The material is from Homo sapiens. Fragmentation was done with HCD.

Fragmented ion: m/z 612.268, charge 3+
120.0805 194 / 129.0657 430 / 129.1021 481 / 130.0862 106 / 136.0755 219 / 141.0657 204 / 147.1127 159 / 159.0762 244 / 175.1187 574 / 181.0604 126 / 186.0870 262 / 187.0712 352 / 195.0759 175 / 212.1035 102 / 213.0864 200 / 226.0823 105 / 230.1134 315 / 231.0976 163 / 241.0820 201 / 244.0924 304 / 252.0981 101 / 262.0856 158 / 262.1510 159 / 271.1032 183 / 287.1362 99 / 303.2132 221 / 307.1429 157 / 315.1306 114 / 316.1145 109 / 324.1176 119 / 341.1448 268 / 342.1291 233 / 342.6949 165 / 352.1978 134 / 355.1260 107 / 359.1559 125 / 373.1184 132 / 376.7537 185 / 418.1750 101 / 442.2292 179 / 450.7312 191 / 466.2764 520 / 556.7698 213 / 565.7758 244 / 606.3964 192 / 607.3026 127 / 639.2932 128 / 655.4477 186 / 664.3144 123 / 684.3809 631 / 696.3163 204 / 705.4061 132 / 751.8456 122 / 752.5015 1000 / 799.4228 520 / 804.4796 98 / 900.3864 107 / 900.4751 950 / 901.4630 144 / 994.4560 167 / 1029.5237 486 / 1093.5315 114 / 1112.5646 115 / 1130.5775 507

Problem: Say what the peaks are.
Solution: 175.1187 -> y1 +R; 303.2132 -> y2 +K; 466.2764 -> y3 +Y; 684.3809 -> y5 +AF; 342.6949 -> y5++; 450.7312 -> y7++ +TD; 565.7758 -> y9++ +TE; 639.2932 -> y10++ +M[+15.9949]; 696.3163 -> y11++ +N; 129.0657 -> b2 +AG; 186.0870 -> b3 +G; 315.1306 -> b4 +E; 556.7698 -> y9-H2O++; 664.3144 -> y11-CH4SO++; 287.1362 -> a4; 226.0823 -> internal-GGE-H2O; 244.0924 -> internal-GGE; 316.1145 -> internal-GEE; 120.0805 -> imm. F; 136.0755 -> imm. Y

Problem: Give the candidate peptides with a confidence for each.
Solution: {"AGGEENM[+15.9949]TETDAFYKR": "99%"}

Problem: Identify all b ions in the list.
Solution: b2, b3 and b4.

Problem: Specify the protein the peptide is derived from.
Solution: Caspase-6 (CASP6, P55212), residues 13 to 28.